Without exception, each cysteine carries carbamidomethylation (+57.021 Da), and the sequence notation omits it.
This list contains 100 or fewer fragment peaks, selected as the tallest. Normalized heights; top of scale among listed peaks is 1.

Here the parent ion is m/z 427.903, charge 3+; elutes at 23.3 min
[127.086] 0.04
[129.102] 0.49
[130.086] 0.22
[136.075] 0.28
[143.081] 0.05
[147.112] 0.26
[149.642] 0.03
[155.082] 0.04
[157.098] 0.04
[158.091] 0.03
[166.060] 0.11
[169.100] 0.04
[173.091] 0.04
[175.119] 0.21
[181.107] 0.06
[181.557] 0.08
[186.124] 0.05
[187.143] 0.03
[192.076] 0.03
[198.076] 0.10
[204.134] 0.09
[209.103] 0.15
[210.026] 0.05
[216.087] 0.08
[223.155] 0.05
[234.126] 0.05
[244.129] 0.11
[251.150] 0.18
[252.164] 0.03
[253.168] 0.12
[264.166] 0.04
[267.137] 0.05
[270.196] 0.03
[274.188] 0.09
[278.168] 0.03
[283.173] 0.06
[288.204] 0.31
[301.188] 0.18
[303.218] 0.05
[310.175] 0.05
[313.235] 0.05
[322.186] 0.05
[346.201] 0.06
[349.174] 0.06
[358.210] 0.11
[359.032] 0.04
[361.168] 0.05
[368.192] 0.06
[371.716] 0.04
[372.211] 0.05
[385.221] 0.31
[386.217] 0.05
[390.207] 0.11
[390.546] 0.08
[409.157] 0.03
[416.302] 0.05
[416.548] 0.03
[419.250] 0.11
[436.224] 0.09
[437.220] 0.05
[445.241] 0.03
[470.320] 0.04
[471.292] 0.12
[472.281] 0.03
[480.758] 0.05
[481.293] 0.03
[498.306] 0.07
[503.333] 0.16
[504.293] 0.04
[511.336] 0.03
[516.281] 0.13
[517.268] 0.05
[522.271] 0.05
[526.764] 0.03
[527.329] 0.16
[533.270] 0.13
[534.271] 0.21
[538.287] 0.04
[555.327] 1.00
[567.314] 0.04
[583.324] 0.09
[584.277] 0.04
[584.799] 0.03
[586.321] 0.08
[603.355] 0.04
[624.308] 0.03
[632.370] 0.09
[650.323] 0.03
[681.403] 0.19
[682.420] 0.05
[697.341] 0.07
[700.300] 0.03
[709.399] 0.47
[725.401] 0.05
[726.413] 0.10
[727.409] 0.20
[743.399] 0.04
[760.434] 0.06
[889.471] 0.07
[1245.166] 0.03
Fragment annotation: 175.119 [y(1)], 303.218 [y(2)], 416.302 [y(3)], 503.333 [y(4)], 252.164 [y(4)²⁺], 632.370 [y(5)], 760.434 [y(6)], 889.471 [y(7)], 445.241 [y(7)²⁺], 480.758 [y(8)²⁺], 516.281 [y(9)²⁺], 584.799 [y(10)²⁺], 390.207 [y(10)³⁺], 251.150 [b(2)], 322.186 [b(3)], 522.271 [b(5)], 650.323 [b(6)], 158.091 [y(1)-NH3], 743.399 [y(6)-NH3], 371.716 [y(6)-H2O²⁺], 372.211 [y(6)-NH3²⁺], 223.155 [a(2)]
Ranked matches:
- LHAAEQESLKR | 0.99
Modified residues: none | Formula: C54H92N18O18 | Theoretical neutral mass: 1280.6837 Da | Cleavages seen: 10 of 10 | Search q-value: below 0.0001 | Source protein: Alpha-1,3-mannosyl-glycoprotein 4-beta-N-acetylglucosaminyltransferase B (MGAT4B, Q9UQ53) | Position in protein: 50-60 | Species: Homo sapiens | Measured neutral mass: 1280.687 Da | Residues the ladder does not order: none
Apparently also in the isolation window: LRDLGPGK [z=2] - 147.112 [y(1)], 204.134 [y(2)], 301.188 [y(3)], 358.210 [y(4)], 385.221 [b(3)], 471.292 [y(5)], 498.306 [b(4)], 555.327 [b(5)], 586.321 [y(6)], 709.399 [b(7)]

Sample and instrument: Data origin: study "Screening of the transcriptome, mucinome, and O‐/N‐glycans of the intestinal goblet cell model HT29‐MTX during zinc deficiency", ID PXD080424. Material from Homo sapiens was analysed. The proteins had been digested by trypsin. Tandem mass spectra were obtained on Orbitrap Eclipse by means of HCD fragmentation.